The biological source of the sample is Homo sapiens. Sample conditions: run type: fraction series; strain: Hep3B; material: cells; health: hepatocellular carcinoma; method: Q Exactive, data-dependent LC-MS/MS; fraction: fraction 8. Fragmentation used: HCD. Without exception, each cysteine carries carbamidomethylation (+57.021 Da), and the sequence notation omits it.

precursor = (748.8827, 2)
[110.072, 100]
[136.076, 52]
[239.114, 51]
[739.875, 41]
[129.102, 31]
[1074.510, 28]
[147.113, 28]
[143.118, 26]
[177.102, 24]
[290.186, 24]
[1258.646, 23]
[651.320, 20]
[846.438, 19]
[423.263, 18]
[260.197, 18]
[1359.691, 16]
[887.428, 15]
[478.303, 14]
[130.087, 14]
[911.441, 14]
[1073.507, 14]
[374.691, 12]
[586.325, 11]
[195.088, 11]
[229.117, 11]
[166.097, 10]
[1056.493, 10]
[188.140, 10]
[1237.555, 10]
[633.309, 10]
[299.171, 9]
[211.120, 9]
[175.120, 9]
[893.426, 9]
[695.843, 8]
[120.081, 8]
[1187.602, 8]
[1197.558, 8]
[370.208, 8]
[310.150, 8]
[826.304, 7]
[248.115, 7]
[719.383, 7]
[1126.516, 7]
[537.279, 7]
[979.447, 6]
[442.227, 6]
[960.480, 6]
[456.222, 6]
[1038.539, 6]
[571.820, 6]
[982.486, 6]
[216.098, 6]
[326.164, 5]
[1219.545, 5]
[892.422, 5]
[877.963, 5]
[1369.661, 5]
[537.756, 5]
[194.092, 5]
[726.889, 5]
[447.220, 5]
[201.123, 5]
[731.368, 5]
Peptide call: HTALNNPYYYLK, secure, 99%
Modified residues: none | Chemical formula: C71H101N17O19 | Theoretical neutral mass: 1495.7460 Da | Mass error: +3.3 ppm | Share of listed intensity explained: 67% | Protein match: Origin recognition complex subunit 3 (ORC3, Q9UBD5) | Precursor neutral mass: 1495.751 Da | Order not fixed by the main ion series: L4-N5
Explained peaks:
y1+ +K	147.113
y2+ +L	260.197
y3+ +Y	423.263
y4+ +Y	586.325
y6+ +PY	846.438
y7+ +N	960.480
y9+ +LN	1187.602
y10+ +A	1258.646
y11+ +T	1359.691
b2+ +HT	239.114
b3+ +A	310.150
b5+ +LN	537.279
b6+ +N	651.320
b6++	326.164
b7++ +P	374.691
b8+ +Y	911.441
b8++	456.222
b9+ +Y	1074.510
b9++	537.756
b10+ +Y	1237.555
y1-H2O+	129.102
y1-NH3+	130.087
b6-H2O+	633.309
b8-H2O+	893.426
b8-H2O++	447.220
b9-H2O+	1056.493
b10-H2O+	1219.545
a2+	211.120
parent-H2O++	739.875
int. ALN	299.171
H immonium	110.072
Y immonium	136.076